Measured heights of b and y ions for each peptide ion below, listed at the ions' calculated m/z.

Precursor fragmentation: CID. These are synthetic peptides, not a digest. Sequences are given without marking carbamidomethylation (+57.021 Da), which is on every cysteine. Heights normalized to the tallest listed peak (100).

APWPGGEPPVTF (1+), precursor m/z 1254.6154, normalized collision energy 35
463.255 2 y4
509.251 2 b5
560.308 100 y5
566.272 1 b6
695.315 20 b7
792.367 3 b8
803.393 1 y8
900.446 72 y9
988.489 21 b10
1086.526 32 y10
1089.536 24 b11
1183.578 2 y11

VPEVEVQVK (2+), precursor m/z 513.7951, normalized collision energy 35
197.128 2 b2
326.171 4 b3
374.240 2 y3
425.239 2 b4
464.261 100 y8++
473.308 3 y4
554.282 2 b5
602.351 6 y5
701.419 8 y6
830.462 10 y7
880.477 1 b8
927.515 3 y8

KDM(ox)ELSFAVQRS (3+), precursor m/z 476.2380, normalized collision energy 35
196.086 2 b3++
245.143 19 y4++
262.151 14 y2
280.661 24 y5++
317.149 5 b5++
354.195 38 y6++
360.665 12 b6++
390.210 86 y3
391.165 19 b3
397.711 10 y7++
434.199 19 b7++
454.253 12 y8++
469.718 10 b8++
489.278 100 y4
519.252 95 b9++
520.207 14 b4
560.315 50 y5
583.282 24 b10++
592.292 7 y10++
633.291 14 b5
649.806 14 y11++
661.332 55 b11++
707.383 10 y6
720.323 24 b6
794.416 5 y7
867.392 24 b7
938.429 19 b8

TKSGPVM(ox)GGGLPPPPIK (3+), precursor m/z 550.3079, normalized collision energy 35
230.150 4 b2
276.181 1 y5++
324.708 45 y6++
357.250 1 y3
359.184 2 b7++
381.250 2 y7++
454.302 5 y4
501.258 71 b11++
540.299 4 y11++
570.325 2 b6
638.360 1 y13++
646.837 1 b14++
648.408 100 y6
666.871 1 y14++
710.387 10 y15++
717.360 2 b7
751.905 1 b16++
818.513 1 y8
831.403 1 b9
875.535 2 y9
888.424 1 b10
932.556 2 y10
1001.508 21 b11

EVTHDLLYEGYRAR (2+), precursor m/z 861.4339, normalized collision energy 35
246.156 2 y2
467.225 8 b4
514.270 1 y8++
565.320 11 y4
570.812 56 y9++
582.252 39 b5
622.342 45 y5
628.325 18 y10++
660.809 1 b11++
695.336 15 b6
696.855 14 y11++
738.859 6 b12++
747.378 22 y12++
751.385 8 y6
774.378 7 b13++
796.913 68 y13++
808.420 19 b7
914.448 13 y7
971.483 10 b8
1027.532 11 y8
1100.526 24 b9
1140.616 100 y9
1157.547 2 b10
1255.643 7 y10
1320.611 3 b11
1476.712 6 b12
1547.749 11 b13

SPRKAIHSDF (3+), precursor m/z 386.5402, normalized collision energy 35
166.086 22 y1
235.148 2 b4++
270.666 2 b5++
281.113 4 y2
327.208 1 b6++
341.193 1 b3
368.145 5 y3
395.738 23 b7++
439.254 10 b8++
469.288 2 b4
496.767 100 b9++
535.791 2 y9++